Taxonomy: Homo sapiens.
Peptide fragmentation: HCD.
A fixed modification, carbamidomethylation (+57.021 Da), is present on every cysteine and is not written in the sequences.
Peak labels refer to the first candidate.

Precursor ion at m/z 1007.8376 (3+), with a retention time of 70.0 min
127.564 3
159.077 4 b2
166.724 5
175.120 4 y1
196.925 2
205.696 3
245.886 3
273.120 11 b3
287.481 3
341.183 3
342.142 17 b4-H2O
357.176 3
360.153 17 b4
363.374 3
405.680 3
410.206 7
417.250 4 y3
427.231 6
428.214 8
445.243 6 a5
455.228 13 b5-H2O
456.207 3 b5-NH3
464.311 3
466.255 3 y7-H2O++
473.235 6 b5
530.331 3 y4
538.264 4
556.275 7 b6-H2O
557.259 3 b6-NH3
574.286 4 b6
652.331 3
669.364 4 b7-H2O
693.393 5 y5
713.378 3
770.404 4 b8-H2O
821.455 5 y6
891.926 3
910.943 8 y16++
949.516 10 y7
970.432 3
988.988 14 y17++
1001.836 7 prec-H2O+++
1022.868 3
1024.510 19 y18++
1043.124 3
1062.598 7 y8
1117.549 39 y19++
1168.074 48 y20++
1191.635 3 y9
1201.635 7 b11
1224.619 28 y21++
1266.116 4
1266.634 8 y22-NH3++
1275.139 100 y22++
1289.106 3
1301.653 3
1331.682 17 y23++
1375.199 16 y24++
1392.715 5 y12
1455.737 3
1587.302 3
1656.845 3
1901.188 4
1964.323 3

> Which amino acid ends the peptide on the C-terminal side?
R, arginine.

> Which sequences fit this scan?
TGNSITLTWARPESDGGSEIQQYILER (confident, 99%)

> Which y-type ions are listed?
y1, y3, y4, y5, y6, y7, y8, y9, y12, y16, y17, y18, y19, y20, y21, y22, y23 and y24.

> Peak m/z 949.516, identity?
m/z: 949.516 | Ion: y7 | Description: the last 7 residues (QQYILER), charge 1+

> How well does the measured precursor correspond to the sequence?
+2.3 ppm, based on a calculated m/z of 1007.8353.